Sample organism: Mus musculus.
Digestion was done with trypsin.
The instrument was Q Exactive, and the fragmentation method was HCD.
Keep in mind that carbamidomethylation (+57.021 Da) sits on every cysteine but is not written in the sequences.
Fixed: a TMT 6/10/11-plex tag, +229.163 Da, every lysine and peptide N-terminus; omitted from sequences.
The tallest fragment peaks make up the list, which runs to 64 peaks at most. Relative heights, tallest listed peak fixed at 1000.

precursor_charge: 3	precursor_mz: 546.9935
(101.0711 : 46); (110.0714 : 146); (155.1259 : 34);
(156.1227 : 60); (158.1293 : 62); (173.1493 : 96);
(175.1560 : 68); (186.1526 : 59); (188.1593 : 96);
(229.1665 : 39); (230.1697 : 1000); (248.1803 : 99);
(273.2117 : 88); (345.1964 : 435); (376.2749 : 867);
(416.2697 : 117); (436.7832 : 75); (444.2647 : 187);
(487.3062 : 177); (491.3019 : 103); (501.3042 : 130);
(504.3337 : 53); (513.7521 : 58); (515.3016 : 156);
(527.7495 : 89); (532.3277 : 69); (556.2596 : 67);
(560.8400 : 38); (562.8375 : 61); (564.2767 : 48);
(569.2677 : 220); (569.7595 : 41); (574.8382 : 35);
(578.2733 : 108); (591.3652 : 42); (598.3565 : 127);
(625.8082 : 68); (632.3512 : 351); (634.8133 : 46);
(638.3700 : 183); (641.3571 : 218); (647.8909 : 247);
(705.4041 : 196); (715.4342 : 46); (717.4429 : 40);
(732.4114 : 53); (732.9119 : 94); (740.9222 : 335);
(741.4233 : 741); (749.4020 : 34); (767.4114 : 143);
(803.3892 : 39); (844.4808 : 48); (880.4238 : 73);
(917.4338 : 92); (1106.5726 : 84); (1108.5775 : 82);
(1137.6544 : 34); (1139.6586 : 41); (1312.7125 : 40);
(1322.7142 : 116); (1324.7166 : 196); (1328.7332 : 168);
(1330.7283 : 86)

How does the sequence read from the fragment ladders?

The 3+ precursor at m/z 546.9935 corresponds to a neutral mass of 1637.959 Da.

y ladder (C-terminus first), start = water + proton (19.018):
y1 376.2749: +357.2571 = K(+229.16)
y2 491.3019: +115.0270 = D
y3 638.3700: +147.0681 = F
y4 767.4114: +129.0414 = E
Last y ion to whole peptide (MH+): 871.55 = a stretch that the mass alone does not identify

The b-ion series, read from the N-terminus, with a start of 1.007 (one proton):
b1 345.1964: +344.1891 = D with the terminal +229.16
b2 444.2647: +99.0683 = V
b3 515.3016: +71.0369 = A

The complement of y 767.4114 lies 357.26 from b 515.3016: K(+229.16)

The match is DVAKEFDK (calculated mass 1637.960 Da).

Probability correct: 0.99
Peak identities: 230.1697 (intact tag), 345.1964 (b1), 376.2749 (y1), 416.2697 (a2), 436.7832 (b4(2+)), 444.2647 (b2), 487.3062 (a3), 491.3019 (y2), 501.3042 (b5(2+)), 515.3016 (b3), 562.8375 (y5(2+)), 574.8382 (b6(2+)), 598.3565 (y6(2+)), 632.3512 (b7(2+)), 638.3700 (y3), 647.8909 (y7(2+)), 749.4020 (y4-18), 767.4114 (y4)